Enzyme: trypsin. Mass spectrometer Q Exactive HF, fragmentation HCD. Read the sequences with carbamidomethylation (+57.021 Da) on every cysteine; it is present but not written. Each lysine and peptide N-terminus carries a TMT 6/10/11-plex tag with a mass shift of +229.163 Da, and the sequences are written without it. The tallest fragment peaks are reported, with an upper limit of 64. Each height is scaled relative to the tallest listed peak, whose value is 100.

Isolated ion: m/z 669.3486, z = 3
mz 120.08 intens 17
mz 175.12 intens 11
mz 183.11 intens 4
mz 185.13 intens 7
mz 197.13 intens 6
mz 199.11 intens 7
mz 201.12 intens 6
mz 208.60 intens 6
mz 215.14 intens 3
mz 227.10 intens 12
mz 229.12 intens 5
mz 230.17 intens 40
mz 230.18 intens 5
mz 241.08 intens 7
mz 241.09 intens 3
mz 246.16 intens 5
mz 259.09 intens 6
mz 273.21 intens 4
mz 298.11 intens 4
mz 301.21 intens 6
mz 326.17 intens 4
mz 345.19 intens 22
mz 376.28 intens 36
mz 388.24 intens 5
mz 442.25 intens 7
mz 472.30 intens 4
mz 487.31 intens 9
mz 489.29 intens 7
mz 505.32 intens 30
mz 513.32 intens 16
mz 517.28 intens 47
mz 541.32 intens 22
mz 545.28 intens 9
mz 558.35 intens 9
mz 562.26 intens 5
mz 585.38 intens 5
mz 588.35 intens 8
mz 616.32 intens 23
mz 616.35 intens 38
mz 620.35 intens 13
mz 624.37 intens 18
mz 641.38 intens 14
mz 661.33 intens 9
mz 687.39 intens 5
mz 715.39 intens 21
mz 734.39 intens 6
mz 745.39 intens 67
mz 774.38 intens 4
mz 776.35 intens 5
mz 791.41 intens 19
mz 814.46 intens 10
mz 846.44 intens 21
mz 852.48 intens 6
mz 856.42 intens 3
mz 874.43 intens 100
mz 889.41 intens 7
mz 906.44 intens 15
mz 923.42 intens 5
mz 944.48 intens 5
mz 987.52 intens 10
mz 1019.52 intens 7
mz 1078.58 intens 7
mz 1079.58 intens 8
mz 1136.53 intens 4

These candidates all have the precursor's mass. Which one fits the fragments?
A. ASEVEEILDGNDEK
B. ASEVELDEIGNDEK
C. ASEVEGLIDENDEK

Answer: A, ASEVEEILDGNDEK.

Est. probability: 99%
Annotated peaks:
201.12	EV-CO internal
229.12	EV internal
230.17	tag ion
241.08	EE-H2O internal
259.09	EE internal
273.21	a1
301.21	b1
376.28	y1
388.24	b2
487.31	y2-H2O
489.29	a3
505.32	y2
517.28	b3
588.35	a4
616.35	b4
620.35	y3
734.39	y4
745.39	b5
774.38	y5-NH3
791.41	y5
846.44	a6
856.42	b6-H2O
874.43	b6
889.41	y6-NH3
906.44	y6
987.52	b7
1019.52	y7